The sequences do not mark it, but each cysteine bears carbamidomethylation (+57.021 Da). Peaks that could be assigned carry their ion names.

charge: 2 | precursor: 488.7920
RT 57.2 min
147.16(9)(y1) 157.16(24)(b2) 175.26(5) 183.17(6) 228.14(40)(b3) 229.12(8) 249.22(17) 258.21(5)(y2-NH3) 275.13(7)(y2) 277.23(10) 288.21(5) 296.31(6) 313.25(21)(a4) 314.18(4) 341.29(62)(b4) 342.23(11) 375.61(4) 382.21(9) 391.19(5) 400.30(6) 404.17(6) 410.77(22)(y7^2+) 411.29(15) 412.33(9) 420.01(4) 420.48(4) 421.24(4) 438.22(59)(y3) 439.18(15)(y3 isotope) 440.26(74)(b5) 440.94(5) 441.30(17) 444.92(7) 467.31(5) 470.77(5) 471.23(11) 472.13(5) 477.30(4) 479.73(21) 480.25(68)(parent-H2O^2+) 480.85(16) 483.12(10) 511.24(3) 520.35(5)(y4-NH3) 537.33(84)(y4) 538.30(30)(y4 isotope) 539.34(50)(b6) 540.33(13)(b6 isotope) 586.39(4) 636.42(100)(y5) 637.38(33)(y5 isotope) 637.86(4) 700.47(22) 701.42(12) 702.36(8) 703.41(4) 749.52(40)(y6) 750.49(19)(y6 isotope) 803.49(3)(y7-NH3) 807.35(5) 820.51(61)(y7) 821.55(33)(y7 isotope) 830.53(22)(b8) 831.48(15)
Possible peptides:
- GVALVVYQK 99%
Modifications: none
Elemental formula: C46H77N11O12
Monoisotopic mass: 975.5753 Da
Error: -6.0 ppm
Bond coverage: 7 of 8
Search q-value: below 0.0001
Protein match: RRM domain-containing protein (AB1Y20_016262, A0AB34IC98)
Protein positions: 166-174
Taxon: Prymnesium parvum
Order not fixed by the main ion series: G1-V2

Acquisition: The analysed material came from Prymnesium parvum. The sample: strain: 12B1; material: lyophilized cell pellet; extract: tryptic peptides (urea/SDS lysate). Digestion of the proteins employed trypsin. How were the spectra acquired? On Orbitrap Fusion, using CID. Fragment tolerance: 0.5 m/z.